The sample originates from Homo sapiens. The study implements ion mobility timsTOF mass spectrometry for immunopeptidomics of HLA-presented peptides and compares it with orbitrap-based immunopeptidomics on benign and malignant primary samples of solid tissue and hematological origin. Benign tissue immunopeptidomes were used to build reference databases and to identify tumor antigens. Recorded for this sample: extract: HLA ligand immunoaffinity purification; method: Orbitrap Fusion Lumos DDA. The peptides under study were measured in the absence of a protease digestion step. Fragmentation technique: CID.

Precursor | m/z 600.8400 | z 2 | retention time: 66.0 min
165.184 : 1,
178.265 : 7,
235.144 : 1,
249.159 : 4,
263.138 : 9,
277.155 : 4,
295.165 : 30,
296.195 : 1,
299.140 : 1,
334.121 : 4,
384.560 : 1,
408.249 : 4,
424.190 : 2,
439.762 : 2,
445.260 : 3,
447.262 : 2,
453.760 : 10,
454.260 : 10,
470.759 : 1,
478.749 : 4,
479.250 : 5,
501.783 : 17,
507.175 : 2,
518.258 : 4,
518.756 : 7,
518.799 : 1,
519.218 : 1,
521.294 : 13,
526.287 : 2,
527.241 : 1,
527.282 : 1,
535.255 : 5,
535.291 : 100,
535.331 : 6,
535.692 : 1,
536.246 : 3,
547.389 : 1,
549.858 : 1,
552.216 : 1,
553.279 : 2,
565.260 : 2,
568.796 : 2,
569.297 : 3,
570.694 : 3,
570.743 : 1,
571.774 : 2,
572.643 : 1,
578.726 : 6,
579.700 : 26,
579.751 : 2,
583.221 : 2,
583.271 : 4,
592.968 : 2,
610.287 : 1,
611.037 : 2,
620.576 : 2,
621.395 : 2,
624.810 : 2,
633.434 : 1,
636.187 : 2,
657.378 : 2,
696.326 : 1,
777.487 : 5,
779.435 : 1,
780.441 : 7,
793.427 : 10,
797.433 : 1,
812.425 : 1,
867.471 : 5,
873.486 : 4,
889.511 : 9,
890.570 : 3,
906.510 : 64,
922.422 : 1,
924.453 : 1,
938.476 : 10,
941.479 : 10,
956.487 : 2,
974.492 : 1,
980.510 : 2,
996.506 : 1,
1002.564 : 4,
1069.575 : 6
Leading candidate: M(ox)YLKQILYL
Est. probability: 0.95
Runners-up: none
Modified residues: oxidation on M1 | Calculated mass: 1199.6624 Da | Precursor mass error: +2.5 ppm | Intensity explained: 51% | Neutral mass: 1199.665 Da | Order not shown by the fragments: M1-Y2, K4-I6
Explained peaks: 295.17 is y2+, 408.25 is y3+, 777.49 is y6+, 890.57 is y7+, 424.19 is b3+, 793.43 is b6+, 906.51 is b7+, 453.76 is b7++, 1069.58 is b8+, 535.29 is b8++, 277.16 is y2-H2O+, 535.26 is b4-NH3+, 526.29 is b8-H2O++, 454.26 is b7++ isotope